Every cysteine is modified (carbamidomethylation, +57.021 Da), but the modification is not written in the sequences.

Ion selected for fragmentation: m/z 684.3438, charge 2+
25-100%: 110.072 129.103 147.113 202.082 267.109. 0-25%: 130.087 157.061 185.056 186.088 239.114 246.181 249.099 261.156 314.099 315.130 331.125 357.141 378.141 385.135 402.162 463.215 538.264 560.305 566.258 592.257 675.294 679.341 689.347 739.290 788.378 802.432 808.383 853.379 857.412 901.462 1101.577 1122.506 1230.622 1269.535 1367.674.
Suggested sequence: HEEGILEGQEVK, confident, 99%
PTMs: none
Chemical formula: C58H94N16O22
Calculated mass: 1366.6729 Da
Matched intensity: 63%
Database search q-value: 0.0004
Precursor neutral mass: 1366.673 Da
Explained peaks:
110.072  immonium H
129.103  y_1-H2O
130.087  y_1-NH3
147.113  y_1
186.088  internal-GQ
239.114  a_2
246.181  y_2
249.099  b_2-H2O
267.109  b_2
315.130  internal-EGQ
378.141  b_3-H2O
538.264  a_5
560.305  y_5
566.258  b_5
679.341  b_6
689.347  y_6
802.432  y_7
808.383  b_7
1101.577  y_10
1122.506  b_10
1230.622  y_11
1367.674  p

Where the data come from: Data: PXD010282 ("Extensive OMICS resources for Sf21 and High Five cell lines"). Species in the dataset: Spodoptera frugiperda and Trichoplusia ni. Protease used: trypsin. Charge deconvolution was applied to those fragments whose charge was readable.